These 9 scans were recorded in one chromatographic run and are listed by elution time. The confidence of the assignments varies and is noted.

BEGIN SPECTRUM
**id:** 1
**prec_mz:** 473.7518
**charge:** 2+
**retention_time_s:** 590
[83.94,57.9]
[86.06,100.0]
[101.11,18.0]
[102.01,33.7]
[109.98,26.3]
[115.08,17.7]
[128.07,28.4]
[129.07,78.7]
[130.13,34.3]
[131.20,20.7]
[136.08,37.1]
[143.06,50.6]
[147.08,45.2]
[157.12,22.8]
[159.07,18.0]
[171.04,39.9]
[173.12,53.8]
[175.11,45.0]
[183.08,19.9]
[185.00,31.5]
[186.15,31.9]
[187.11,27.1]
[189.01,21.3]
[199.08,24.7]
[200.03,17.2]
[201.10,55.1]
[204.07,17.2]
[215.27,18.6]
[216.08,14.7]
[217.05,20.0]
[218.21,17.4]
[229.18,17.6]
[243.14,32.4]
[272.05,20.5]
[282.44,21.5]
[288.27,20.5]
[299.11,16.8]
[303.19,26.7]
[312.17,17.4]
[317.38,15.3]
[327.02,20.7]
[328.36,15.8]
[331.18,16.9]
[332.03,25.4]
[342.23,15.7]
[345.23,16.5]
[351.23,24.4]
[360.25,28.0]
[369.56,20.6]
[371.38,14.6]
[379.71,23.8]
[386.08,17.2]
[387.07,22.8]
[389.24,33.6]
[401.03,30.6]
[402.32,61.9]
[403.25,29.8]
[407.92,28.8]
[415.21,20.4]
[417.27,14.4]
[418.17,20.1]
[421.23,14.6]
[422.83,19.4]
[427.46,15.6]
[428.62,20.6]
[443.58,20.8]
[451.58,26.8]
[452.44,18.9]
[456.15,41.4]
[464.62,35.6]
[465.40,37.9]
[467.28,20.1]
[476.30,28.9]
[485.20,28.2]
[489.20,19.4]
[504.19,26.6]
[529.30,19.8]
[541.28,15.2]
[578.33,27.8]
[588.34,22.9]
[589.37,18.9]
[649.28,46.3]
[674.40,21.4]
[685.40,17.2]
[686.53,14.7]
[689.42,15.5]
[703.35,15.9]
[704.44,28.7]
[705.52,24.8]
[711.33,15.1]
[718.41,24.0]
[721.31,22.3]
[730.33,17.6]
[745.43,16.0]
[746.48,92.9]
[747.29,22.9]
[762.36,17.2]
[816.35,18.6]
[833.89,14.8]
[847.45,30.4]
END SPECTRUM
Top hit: VTGTLDANR, moderate, 80% or EAAGAAGSGKK, very low, 15%
Ions assigned (first sequence): y1 (175.11) | y3 (360.25) | y5 (588.34) | y6 (689.42) | y7 (746.48) | y8 (847.45) | b2 (201.10) | y1-H2O (157.12) | b2-H2O (183.08) | a2 (173.12) | parent-H2O++ (464.62) | imm. L/I (86.06) | y7 iso1 (747.29)

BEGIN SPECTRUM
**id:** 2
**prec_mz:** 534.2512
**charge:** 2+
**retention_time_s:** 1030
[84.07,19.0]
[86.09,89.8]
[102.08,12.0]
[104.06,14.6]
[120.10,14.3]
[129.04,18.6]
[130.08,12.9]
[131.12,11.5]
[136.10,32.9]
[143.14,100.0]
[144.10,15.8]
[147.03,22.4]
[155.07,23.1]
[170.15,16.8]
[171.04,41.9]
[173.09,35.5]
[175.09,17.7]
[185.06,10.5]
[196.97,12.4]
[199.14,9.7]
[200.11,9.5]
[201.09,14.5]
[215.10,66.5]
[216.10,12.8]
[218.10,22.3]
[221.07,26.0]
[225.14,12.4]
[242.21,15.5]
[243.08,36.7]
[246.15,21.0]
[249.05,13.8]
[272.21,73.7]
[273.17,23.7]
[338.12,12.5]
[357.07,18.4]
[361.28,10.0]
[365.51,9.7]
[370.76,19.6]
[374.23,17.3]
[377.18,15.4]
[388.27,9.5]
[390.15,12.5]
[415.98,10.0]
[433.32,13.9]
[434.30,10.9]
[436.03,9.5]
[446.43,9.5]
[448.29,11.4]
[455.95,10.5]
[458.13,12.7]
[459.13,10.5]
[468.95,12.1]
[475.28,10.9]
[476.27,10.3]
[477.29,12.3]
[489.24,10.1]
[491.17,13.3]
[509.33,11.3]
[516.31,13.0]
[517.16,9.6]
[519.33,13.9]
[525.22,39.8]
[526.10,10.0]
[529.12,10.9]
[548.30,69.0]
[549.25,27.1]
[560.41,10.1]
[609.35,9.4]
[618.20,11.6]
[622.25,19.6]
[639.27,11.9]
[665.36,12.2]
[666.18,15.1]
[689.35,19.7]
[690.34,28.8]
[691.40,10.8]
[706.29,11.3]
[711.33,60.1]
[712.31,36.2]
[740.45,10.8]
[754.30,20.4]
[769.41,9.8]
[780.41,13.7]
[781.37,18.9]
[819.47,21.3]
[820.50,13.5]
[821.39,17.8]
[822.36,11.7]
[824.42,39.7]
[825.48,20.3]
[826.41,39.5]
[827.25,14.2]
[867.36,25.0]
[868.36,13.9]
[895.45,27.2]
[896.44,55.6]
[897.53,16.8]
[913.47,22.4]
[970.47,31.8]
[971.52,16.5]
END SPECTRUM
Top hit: AAVC(cam)FAESGR, high, 85% or PGSGFTNTMR, very low, 5%
Ions assigned (first sequence): y1 (175.09) | y4 (448.29) | y5 (519.33) | y6 (666.18) | y7 (826.41) | b2 (143.14) | b3 (242.21) | a4 (374.23) | parent-H2O++ (525.22) | imm. F (120.10) | y7 iso1 (827.25)

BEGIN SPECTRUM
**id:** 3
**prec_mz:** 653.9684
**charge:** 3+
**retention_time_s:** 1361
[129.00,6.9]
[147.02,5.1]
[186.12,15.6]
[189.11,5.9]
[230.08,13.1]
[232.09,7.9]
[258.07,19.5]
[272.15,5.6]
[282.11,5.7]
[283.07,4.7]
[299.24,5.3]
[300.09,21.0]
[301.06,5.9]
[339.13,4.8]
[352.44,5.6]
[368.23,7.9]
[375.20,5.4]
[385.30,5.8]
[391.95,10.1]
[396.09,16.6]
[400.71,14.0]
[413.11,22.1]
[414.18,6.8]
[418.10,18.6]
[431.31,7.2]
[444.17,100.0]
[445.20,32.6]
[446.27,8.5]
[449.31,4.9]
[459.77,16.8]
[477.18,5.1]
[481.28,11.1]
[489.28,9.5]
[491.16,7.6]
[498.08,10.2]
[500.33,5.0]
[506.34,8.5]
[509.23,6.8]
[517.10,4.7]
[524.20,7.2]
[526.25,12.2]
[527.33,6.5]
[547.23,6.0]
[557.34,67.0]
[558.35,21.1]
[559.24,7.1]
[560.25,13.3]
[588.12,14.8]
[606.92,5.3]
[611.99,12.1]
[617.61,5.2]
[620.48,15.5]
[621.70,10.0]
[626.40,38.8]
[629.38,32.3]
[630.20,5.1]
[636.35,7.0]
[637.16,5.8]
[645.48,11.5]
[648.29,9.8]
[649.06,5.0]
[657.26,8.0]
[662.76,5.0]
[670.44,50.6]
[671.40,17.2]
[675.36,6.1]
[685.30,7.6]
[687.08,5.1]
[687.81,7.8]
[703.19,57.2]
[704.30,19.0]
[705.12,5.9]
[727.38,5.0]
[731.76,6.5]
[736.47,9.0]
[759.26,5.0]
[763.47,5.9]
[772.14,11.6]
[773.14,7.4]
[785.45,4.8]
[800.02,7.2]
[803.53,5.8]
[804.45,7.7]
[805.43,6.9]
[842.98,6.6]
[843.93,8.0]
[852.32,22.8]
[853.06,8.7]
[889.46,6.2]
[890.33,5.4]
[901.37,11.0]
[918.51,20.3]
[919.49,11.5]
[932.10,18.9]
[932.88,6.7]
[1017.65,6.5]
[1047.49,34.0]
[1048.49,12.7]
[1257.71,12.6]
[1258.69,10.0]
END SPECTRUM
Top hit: PC(cam)C(cam)AVDPIENEEDRKK, high, 90%
Ions assigned: y1 (147.02) | y3 (431.31) | y5 (675.36) | y6 (804.45) | y7 (918.51) | y7++ (459.77) | y8 (1047.49) | y8++ (524.20) | y10 (1257.71) | y10++ (629.38) | y12++ (736.47) | y13++ (772.14) | y14++ (852.32) | y15++ (932.10) | b2 (258.07) | b3 (418.10) | b4 (489.28) | b5 (588.12) | b6 (703.19) | b7++ (400.71) | y5-H2O (657.26) | y7-NH3 (901.37) | y10-H2O++ (620.48) | b6-H2O (685.30) | a2 (230.08) | a5 (560.25) | parent-H2O+++ (648.29) | b6 iso1 (704.30) | y7 iso1 (919.49) | y8 iso1 (1048.49) | y10 iso1 (1258.69)

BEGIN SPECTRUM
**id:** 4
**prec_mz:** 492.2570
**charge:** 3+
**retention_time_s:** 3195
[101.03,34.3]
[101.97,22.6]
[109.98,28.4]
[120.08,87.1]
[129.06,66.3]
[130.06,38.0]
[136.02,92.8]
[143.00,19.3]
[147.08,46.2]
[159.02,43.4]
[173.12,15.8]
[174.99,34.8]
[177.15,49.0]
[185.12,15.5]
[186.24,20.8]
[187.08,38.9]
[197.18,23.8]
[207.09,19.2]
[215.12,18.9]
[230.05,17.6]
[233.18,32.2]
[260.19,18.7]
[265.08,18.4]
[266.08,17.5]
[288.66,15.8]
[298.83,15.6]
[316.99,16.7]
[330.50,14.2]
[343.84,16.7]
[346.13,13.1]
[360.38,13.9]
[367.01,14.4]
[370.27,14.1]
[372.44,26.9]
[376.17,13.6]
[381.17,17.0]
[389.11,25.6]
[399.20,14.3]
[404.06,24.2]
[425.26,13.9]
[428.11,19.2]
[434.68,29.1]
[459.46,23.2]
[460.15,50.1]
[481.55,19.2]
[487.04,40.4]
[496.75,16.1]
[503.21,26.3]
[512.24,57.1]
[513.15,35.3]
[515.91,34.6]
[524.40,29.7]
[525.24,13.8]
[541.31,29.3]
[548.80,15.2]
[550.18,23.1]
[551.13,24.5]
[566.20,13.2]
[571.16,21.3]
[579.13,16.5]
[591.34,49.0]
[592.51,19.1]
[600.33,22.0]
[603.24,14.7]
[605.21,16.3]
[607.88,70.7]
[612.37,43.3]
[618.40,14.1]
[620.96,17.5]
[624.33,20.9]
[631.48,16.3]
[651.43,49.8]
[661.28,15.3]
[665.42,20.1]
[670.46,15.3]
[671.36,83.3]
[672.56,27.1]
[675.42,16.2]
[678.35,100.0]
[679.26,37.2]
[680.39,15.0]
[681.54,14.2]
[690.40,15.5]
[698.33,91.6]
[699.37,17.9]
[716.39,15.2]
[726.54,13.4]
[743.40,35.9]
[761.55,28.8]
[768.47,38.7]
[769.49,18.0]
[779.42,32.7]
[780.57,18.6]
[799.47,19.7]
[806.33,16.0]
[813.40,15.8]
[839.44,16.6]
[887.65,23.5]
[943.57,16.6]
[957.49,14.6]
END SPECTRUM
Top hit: QVTDLGDSGVWGLK, moderate, 75%
Ions assigned: y1 (147.08) | y2 (260.19) | y4 (503.21) | y9++ (460.15) | y12++ (624.33) | b10++ (487.04) | y1-H2O (129.06) | a1 (101.03) | imm. W (159.02)

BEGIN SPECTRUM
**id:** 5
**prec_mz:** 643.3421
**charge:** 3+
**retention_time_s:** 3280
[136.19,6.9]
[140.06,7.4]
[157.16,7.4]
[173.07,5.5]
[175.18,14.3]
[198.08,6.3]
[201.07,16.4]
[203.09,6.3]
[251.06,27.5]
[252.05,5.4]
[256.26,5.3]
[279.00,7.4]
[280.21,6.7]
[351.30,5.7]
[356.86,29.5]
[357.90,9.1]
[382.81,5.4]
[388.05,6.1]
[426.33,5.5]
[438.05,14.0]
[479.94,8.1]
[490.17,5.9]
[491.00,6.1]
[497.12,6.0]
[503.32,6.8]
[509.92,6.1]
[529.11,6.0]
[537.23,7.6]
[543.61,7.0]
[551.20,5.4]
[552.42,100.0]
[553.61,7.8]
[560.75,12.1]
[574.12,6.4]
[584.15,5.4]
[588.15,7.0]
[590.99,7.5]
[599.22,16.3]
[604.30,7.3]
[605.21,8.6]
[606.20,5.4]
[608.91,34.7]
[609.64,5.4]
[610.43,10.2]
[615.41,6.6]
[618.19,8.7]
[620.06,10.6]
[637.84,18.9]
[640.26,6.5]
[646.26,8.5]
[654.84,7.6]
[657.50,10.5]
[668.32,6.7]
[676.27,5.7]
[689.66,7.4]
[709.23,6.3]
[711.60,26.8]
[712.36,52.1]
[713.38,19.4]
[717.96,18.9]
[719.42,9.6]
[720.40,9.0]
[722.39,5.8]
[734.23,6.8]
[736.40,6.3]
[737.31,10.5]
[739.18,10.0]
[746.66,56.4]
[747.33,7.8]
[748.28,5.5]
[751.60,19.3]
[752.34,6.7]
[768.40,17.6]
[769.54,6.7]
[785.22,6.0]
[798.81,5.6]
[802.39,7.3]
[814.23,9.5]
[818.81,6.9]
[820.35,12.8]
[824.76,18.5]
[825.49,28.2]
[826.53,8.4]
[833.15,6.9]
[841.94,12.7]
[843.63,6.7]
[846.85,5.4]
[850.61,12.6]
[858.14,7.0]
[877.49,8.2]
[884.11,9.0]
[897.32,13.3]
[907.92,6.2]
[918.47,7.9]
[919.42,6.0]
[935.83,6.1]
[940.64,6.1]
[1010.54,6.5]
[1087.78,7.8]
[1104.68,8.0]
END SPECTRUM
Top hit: RRFETANLDIPPANASR, very high, 99%
Ions assigned: y1 (175.18) | y6 (615.41) | y7 (712.36) | y7++ (356.86) | y8 (825.49) | y9 (940.64) | y12++ (620.06) | b9++ (552.42) | b10++ (608.91) | b11++ (657.50) | b16++ or y16-H2O++ (877.49) | y7 iso1 (713.38) | y8 iso1 (826.53)

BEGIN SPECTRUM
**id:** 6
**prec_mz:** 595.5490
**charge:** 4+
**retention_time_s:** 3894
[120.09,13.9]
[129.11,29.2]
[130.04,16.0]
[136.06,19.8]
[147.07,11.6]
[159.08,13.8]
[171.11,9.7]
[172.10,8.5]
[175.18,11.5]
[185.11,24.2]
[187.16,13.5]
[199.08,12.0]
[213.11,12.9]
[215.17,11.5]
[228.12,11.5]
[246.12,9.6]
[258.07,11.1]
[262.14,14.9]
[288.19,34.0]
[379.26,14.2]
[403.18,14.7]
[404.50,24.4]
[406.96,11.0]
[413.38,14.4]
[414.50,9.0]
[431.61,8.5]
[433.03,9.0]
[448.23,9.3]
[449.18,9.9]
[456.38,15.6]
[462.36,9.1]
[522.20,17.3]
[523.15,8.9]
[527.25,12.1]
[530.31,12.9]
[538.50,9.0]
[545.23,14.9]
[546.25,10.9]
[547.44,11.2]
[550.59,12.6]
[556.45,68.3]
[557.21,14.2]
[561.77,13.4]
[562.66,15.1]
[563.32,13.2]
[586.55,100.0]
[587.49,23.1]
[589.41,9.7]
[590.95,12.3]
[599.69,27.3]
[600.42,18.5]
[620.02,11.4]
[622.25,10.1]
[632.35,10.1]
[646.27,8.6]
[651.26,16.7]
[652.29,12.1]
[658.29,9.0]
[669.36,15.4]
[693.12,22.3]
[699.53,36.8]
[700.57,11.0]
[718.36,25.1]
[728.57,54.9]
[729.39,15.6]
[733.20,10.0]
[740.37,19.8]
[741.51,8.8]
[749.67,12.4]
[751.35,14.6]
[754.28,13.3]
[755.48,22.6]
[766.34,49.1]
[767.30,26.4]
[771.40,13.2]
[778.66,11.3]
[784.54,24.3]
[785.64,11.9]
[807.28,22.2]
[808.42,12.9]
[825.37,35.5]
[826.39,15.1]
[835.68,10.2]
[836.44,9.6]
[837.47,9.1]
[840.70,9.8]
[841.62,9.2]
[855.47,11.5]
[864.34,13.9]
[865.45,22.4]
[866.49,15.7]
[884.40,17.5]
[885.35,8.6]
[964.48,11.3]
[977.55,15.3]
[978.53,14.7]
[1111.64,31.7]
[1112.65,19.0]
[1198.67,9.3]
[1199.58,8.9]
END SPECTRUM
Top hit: QHSSSINAVAWSPSGSHVVSVDK, very high, 99%
Ions assigned: y1 (147.07) | y2 (262.14) | y4 (448.23) | y6 (646.27) | y11 (1111.64) | y11++ (556.45) | y12 (1198.67) | y13++ (693.12) | y14++ (728.57) | b5 (527.25) | b7 (754.28) | b8 (825.37) | b8++ (413.38) | b15++ (755.48) | y1-H2O (129.11) | y7-NH3 (766.34) | y21-H2O+++ (699.53) | b6-H2O (622.25) | y5 or y11-H2O++ (547.44) | imm. W (159.08) | y7-NH3 iso1 (767.30) | b8 iso1 (826.39) | y11 iso1 (1112.65)

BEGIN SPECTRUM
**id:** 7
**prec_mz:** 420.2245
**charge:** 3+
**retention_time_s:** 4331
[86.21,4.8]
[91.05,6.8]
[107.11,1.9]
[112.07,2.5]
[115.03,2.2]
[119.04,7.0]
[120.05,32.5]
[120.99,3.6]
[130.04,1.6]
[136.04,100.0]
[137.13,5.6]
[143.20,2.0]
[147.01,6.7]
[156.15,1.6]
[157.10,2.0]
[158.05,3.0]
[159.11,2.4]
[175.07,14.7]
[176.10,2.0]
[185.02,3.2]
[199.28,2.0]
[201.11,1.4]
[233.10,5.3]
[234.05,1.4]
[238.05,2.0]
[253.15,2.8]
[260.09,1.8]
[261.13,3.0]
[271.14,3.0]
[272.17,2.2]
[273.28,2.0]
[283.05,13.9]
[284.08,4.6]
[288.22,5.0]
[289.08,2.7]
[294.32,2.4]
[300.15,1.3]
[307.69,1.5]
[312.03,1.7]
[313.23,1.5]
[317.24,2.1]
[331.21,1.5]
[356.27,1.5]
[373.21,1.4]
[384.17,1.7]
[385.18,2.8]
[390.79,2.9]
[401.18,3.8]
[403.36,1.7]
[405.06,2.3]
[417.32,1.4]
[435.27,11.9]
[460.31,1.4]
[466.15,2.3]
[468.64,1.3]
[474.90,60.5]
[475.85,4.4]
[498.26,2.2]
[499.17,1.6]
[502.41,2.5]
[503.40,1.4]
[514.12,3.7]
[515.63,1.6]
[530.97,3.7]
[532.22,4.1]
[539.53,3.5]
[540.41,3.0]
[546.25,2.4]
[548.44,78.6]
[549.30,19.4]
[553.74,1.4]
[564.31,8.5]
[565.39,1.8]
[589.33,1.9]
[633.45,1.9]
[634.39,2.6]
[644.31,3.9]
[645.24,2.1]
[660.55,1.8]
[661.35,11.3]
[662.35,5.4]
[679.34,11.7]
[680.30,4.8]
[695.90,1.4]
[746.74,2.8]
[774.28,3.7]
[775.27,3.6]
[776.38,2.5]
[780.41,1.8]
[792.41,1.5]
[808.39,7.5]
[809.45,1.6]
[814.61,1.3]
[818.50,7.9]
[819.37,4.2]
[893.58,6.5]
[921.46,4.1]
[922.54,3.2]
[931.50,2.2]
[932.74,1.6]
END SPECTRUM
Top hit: NRLETPMELR, very high, 99%
Ions assigned: y1 (175.07) | y2 (288.22) | y4 (548.44) | b2++ (136.04) | b2-H2O (253.15) | imm. L/I (86.21) | y4 iso1 (549.30)

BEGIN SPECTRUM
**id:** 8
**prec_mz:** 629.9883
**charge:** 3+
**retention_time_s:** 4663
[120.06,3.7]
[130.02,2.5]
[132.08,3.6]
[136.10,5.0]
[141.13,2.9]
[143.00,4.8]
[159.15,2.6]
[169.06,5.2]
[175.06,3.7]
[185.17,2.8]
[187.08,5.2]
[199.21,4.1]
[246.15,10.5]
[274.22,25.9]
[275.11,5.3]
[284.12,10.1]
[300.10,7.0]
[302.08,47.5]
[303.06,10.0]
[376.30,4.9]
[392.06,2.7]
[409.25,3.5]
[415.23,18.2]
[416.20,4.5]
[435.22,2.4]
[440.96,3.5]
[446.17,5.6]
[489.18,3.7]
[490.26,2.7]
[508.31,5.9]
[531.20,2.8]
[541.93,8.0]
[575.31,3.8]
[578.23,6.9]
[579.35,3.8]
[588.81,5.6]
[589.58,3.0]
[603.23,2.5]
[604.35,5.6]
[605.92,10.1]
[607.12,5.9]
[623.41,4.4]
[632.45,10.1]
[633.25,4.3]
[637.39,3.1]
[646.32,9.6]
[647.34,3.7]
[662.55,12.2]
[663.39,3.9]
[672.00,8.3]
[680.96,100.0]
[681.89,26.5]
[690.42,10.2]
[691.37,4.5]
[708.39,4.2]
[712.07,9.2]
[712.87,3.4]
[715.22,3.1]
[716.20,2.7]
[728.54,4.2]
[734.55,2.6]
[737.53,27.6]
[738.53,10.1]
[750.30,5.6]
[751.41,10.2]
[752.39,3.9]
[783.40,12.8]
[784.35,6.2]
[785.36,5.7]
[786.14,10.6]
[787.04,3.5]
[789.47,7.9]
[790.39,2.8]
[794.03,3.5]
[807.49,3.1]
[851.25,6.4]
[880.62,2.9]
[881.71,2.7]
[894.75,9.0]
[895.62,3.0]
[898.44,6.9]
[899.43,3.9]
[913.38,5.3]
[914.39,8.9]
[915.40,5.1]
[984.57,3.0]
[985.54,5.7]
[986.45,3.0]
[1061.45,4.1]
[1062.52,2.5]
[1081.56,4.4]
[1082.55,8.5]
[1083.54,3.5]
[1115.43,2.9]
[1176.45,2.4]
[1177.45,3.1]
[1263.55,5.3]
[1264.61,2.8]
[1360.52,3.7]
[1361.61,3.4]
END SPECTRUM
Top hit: KNSPVEGAPLSGQDM(ox)TLK, high, 90%
Ions assigned: y5 (623.41) | y6 (751.41) | y11 (1176.45) | y11++ (588.81) | b8 (783.40) | b4-H2O (409.25) | a3 (302.08) | y6 iso1 (752.39) | b8 iso1 (784.35)

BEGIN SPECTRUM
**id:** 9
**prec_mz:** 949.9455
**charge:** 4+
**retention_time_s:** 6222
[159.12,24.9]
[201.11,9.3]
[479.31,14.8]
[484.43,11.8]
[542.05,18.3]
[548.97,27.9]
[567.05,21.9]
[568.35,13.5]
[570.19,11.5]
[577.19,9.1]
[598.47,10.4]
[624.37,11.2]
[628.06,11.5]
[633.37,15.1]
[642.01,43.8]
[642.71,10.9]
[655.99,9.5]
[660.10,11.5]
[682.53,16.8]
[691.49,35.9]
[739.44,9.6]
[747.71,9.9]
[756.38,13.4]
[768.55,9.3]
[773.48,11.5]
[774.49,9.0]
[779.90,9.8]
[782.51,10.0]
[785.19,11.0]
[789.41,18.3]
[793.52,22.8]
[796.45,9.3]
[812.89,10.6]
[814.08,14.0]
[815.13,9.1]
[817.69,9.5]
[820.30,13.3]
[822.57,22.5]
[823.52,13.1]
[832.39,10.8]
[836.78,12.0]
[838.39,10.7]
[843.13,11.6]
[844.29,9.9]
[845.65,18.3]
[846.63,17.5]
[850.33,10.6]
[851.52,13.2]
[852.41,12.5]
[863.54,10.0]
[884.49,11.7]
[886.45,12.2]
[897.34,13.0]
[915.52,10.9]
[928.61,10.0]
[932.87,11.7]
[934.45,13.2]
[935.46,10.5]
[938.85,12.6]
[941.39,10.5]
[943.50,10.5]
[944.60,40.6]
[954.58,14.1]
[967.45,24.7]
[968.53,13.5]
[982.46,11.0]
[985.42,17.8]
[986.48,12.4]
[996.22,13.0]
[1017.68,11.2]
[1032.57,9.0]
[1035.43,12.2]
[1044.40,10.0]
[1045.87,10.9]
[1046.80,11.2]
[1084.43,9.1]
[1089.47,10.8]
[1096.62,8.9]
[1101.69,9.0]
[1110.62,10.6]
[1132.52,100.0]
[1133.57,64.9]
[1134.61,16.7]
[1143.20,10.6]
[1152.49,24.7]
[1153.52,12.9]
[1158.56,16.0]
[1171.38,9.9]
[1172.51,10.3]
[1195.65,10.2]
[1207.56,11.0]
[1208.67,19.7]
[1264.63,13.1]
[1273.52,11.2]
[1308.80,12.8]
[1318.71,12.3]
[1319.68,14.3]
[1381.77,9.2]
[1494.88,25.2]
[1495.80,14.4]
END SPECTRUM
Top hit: ADPGRQESLQAEVIPDPMEGEQTWPTEEELSEAK, high, 90%
Ions assigned: y8 (934.45) | y9 (1035.43) | y10 (1132.52) | y11 (1318.71) | y18++ (1045.87) | y21++ (1208.67) | b9 (954.58) | b10++ (542.05) | b12++ (642.01) | b13++ (691.49) | b14 (1494.88) | b15++ (796.45) | b19++ (1032.57) | y2-NH3 (201.11) | b5-H2O (479.31) | b12-H2O (1264.63) | b13 or b25++ (1381.77) | imm. W (159.12) | y10 iso1 (1133.57) | b14 iso1 (1495.80)

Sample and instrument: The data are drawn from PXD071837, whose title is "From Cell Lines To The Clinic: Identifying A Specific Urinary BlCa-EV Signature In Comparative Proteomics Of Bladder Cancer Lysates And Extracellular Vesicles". The analysed material came from Homo sapiens. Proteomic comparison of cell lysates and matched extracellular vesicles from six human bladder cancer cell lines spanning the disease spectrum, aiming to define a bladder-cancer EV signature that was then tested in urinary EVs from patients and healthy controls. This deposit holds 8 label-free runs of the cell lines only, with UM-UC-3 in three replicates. Peptides were generated by digestion with trypsin. The spectra come from Orbitrap Eclipse, and fragmentation was by HCD. Fragment m/z values are accurate only to about 0.5.